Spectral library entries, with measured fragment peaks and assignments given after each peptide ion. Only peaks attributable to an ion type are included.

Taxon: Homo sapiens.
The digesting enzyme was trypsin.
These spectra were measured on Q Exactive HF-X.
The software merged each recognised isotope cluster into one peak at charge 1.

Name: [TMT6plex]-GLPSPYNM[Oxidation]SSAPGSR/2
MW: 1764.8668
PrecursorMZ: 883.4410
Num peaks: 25
112.087 4 imm(R-NH3)
158.092 3 y1-NH3
175.119 17 y1
230.170 45 tag ion
245.125 5 y2-NH3
259.197 6 a1
287.191 59 b1
372.281 79 a2
375.167 4 PYN internal
399.199 31 y4-NH3
400.276 100 b2
416.226 26 y4
487.262 8 y5
556.366 8 a4
574.294 13 y6
584.361 27 b4
661.327 12 y7
816.484 3 a6
844.480 7 b6
858.406 5 y9-CH4SO
859.408 5 y9-CH4SO iso1
1118.522 29 y11-CH4SO
1205.555 8 y12-CH4SO
1215.623 4 b10-CH4SO
1415.689 5 y14-CH4SO
Estimated probability: 99%